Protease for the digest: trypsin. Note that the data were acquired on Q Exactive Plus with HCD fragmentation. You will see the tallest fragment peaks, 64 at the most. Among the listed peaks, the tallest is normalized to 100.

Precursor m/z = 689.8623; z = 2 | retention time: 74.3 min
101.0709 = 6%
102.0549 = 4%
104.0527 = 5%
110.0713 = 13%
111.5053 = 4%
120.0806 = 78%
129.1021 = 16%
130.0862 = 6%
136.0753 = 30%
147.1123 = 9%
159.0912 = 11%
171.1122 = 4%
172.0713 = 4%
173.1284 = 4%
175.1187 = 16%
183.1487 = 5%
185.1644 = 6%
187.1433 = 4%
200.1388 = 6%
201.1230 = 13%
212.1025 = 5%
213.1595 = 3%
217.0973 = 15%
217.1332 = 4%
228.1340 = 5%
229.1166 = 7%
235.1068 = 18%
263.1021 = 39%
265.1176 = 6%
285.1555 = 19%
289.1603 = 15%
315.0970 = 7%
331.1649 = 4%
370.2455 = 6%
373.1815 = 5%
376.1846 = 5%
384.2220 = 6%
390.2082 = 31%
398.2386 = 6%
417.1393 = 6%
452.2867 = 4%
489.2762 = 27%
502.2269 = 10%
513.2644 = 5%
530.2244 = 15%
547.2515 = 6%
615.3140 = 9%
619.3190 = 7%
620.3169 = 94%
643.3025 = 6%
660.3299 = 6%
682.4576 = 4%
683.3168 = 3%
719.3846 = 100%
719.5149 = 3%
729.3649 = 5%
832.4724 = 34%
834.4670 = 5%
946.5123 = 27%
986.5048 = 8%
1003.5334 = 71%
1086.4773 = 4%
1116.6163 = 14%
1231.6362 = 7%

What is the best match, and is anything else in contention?
#1 FDIGNLVMVTGGR (99%)

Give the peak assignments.
104.0527  Imm-M
120.0806  Imm-F
171.1122  IG internal
172.0713  GN internal
173.1284  VT-CO internal
175.1187  y1+
185.1644  LV-CO internal
200.1388  NL-CO internal
201.1230  VT internal
213.1595  LV internal
228.1340  NL internal
229.1166  DI internal
235.1068  a2+
263.1021  b2+
285.1555  IGN internal
289.1603  y3+
373.1815  y4-NH3+
376.1846  b3+
384.2220  GNLV internal
390.2082  y4+
398.2386  IGNL internal
489.2762  y5+
530.2244  b5-NH3+
547.2515  b5+
620.3169  y6+
643.3025  b6-NH3+
660.3299  b6+
719.3846  y7+
832.4724  y8+
946.5123  y9+
986.5048  y10-NH3+
1003.5334  y10+
1116.6163  y11+
1231.6362  y12+

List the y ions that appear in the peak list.
y1, y3, y4, y5, y6, y7, y8, y9, y10, y11 and y12.

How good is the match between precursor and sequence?
Using the theoretical m/z of 689.8610, one obtains an error of +1.9 ppm.

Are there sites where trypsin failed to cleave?
The peptide contains none.

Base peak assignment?
m/z: 719.3846 | Ion: y7+ | Description: the last 7 residues (VMVTGGR), charge 1+